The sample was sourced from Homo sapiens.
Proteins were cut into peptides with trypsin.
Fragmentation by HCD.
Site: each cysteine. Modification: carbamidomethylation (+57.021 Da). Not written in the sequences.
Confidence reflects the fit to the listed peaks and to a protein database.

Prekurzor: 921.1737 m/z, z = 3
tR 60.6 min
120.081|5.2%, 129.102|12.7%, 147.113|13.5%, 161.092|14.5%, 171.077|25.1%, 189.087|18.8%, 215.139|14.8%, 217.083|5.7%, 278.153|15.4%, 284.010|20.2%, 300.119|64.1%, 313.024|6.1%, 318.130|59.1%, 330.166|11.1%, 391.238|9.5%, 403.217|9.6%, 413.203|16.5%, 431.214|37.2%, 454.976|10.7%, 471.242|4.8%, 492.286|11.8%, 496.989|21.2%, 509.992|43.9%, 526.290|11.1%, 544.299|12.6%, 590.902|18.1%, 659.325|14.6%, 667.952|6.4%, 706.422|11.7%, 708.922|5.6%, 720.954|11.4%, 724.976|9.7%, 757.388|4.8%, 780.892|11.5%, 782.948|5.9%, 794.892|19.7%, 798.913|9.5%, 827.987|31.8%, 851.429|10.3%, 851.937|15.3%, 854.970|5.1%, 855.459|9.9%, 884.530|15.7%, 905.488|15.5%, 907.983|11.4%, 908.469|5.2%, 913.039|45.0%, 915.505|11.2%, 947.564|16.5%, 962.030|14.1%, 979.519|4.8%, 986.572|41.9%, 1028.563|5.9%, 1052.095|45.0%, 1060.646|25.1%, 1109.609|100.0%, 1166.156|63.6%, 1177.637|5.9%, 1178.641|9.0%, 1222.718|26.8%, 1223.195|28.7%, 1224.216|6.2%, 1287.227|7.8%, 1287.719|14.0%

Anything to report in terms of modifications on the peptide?
No, none to report.

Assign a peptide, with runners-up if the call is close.
TSELLDMFGISTRHIIAAVTLTLMK [very high]

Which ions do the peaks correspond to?
ion	m/z
y20(2+)	1109.609
b3-H2O	300.119
y21(2+)	1166.156
b3	318.130
y19(2+)	1052.095
y17(2+)	913.039
y18(2+)	986.572
b4	431.214
y15(2+)	827.987
y10	1060.646
b2-H2O	171.077
b14(2+)	794.892
b2	189.087
y9	947.564
b4-H2O	413.203
y16(2+)	884.530
y2	278.153
b15(2+) M+1	851.937
int(TL)	215.139
b6	659.325
a2	161.092
y23(2+) M+1	1287.719
y1	147.113
y1-H2O	129.102
b5	544.299
y4	492.286
y6	706.422
b16(2+)	907.983
precursor-NH3(3+)	915.505
int(SEL)	330.166
b5-H2O	526.290
b15(2+)	851.429
a4	403.217
y3	391.238
y23(2+)	1287.227
b22-NH3(2+)	1177.637
int(SE)	217.083
Imm-F	120.081
int(ELLD)	471.242

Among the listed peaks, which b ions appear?
b2, b3, b4, b5, b6, b14, b15 and b16.

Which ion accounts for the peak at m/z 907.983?
The ion b16(2+) accounts for m/z 907.983: the first 16 residues (TSELLDMFGISTRHII), charge 2+.

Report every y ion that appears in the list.
y1, y2, y3, y4, y6, y9, y10, y15, y16, y17, y18, y19, y20, y21 and y23.

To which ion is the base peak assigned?
Ion: y20(2+). m/z: 1109.609. Corresponds to the last 20 residues (DMFGISTRHIIAAVTLTLMK), charge 2+.